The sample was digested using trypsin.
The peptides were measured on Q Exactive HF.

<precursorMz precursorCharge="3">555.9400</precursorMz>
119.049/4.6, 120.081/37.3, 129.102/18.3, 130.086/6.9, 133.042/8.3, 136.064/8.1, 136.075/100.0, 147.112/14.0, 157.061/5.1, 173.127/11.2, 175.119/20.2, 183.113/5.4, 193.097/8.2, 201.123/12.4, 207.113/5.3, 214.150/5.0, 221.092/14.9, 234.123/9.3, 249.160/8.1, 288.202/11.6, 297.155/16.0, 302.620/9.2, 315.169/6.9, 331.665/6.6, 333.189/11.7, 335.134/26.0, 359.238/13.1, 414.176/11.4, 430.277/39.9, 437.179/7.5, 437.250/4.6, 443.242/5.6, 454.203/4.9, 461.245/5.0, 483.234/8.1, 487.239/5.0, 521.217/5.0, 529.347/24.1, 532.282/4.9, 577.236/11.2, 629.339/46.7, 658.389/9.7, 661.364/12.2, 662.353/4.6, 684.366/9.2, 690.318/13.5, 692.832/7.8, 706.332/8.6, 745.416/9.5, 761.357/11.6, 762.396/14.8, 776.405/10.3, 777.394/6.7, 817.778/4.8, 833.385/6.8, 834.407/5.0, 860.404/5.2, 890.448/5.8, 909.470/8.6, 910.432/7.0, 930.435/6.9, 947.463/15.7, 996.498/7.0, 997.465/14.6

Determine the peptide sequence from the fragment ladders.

The precursor ion at m/z 555.9400 carries charge 3+, so its neutral mass is 1664.798 Da.

y series, reading in from the C-terminus, initial value water plus a proton (19.018):
y1 175.119: +156.101 = R
y2 288.202: +113.083 = L/I
y3 359.238: +71.036 = A
y4 430.277: +71.039 = A
y5 529.347: +99.070 = V
y6 658.389: +129.042 = E
y7 745.416: +87.027 = S
Remainder from the last y ion to MH+: 920.39 = an open gap

From the N-terminus, the b series, with one proton (1.007) as its origin:
b? 414.176: +413.169 = an open gap
b? 577.236: +163.060 = Y
b? 690.318: +113.082 = L/I
b? 761.357: +71.039 = A

Across the two ladders, b 761.357 to the complement of y 745.416: 160.04 = C(+57.02)

The steps fix [413.169 Da]YLAC[+57.0215]SEVAALR, where a mass stands for residues that they leave open. Any L could be I.

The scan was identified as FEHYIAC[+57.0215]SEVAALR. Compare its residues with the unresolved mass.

413.169: FEH, 413.170 by calculation
The whole peptide comes to 1664.798 Da, against 1664.798 measured.

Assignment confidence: 99%
Ions assigned: y1 175.119; y2 288.202; y3 359.238; y4 430.277; y5 529.347; y6 658.389; y7 745.416; b3 414.176; b4 577.236; b5 690.318; b6 761.357; Imm-F 120.081; Imm-C(cam) 133.042; Imm-Y 136.075